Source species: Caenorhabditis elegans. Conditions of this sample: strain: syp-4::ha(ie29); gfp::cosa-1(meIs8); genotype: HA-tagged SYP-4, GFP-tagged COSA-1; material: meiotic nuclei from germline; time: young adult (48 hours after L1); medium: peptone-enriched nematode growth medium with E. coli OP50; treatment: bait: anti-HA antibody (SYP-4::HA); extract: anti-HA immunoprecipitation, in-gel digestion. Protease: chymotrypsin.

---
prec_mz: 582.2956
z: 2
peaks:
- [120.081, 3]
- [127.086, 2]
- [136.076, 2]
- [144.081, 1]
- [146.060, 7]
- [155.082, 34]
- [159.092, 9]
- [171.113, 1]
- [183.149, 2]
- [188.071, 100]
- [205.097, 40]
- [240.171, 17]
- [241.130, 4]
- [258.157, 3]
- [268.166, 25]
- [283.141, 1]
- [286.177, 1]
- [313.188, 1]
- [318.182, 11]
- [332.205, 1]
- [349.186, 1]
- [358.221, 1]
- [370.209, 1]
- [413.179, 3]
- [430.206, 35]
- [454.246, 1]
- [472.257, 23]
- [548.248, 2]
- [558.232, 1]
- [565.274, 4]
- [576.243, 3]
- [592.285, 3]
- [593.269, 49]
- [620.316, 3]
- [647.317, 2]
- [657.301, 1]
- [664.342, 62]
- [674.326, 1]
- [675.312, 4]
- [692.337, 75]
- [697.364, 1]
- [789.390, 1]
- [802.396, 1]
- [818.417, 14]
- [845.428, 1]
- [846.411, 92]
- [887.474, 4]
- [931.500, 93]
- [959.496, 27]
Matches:
1. TRGDYVPGIW [99%]
Theoretical neutral mass: 1162.5771 Da
Precursor mass error: -0.4 ppm
Explained intensity: 80%
Cleavages seen: 7 of 9
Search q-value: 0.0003
Matched peaks:
205.097 → y1
318.182 → y2
472.257 → y4
258.157 → b2
430.206 → b4
593.269 → b5
692.337 → b6
789.390 → b7
846.411 → b8
959.496 → b9
454.246 → y4-H2O
241.130 → b2-NH3
413.179 → b4-NH3
576.243 → b5-NH3
674.326 → b6-H2O
675.312 → b6-NH3
565.274 → a5
664.342 → a6
818.417 → a8
931.500 → a9
127.086 → int. PG-CO
155.082 → int. PG
171.113 → int. GI
268.166 → int. PGI
136.076 → immonium Y
159.092 → immonium W